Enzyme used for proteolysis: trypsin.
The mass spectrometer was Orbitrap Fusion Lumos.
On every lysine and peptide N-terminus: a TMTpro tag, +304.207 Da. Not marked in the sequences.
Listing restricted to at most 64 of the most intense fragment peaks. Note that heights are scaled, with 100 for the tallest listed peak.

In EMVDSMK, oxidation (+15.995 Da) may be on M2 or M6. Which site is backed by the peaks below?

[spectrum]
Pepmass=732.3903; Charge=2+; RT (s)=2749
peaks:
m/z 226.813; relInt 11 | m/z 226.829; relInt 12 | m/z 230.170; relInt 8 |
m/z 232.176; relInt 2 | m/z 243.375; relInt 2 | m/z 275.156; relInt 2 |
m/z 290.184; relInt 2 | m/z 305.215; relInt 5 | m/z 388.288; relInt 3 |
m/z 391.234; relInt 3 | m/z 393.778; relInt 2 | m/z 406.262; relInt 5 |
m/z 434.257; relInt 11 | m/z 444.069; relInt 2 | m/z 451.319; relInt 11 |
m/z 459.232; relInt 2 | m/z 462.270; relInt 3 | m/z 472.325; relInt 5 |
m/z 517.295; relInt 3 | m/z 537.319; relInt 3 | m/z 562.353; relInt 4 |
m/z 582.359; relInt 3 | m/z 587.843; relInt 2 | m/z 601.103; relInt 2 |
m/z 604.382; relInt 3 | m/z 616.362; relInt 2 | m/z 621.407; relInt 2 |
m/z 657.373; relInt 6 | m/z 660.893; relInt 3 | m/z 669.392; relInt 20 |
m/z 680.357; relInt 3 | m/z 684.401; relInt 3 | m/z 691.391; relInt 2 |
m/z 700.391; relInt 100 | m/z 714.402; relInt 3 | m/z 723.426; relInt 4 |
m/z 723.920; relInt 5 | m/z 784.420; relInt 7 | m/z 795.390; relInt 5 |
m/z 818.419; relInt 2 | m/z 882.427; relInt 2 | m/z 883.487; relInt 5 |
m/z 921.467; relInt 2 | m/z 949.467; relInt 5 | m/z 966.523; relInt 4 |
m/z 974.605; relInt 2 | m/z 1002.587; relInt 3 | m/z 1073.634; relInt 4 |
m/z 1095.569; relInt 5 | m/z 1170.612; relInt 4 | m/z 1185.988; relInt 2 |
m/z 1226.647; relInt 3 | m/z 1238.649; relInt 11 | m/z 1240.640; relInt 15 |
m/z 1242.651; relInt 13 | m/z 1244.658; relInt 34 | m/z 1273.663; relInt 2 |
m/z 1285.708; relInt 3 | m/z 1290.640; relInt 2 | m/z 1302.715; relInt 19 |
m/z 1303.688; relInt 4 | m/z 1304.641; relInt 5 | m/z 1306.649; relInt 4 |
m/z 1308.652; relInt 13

The signal assigned to y_3 at 669.392, y_4 at 784.420 and b_4 at 795.390 is compatible with M2 and not with M6. The modification is located at M2, i.e. EM[Oxidation]VDSMK.

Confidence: 99%
Fragment matches: 451.32 y_1, 582.36 y_2, 669.39 y_3, 784.42 y_4, 883.49 y_5, 434.26 b_1, 680.36 b_3, 795.39 b_4, 882.43 b_5, 966.52 y_6-CH4SO, 517.30 b_2-CH4SO, 616.36 b_3-CH4SO, 818.42 b_5-CH4SO, 949.47 b_6-CH4SO, 406.26 a_1, 700.39 p-CH4SO^2, 305.22 whole tag